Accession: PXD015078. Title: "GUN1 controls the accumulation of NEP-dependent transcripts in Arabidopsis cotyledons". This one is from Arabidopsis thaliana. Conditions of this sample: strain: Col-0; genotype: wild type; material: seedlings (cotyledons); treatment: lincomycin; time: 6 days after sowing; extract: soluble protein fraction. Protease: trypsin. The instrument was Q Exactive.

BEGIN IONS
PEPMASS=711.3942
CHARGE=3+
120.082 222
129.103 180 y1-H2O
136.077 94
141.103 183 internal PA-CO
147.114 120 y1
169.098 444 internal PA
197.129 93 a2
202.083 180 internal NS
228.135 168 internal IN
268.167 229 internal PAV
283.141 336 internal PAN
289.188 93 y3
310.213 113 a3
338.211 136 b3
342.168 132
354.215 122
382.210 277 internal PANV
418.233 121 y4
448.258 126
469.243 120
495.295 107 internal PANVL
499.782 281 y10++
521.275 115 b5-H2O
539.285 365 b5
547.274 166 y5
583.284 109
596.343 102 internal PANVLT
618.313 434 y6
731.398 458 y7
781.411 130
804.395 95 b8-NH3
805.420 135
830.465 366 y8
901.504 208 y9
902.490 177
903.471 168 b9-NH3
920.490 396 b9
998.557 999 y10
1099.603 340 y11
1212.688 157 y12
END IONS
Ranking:
- [-18.0106]-ELINSPANVLTPAVLAEEAAK [45%]
Precursor neutral mass: 2131.161 Da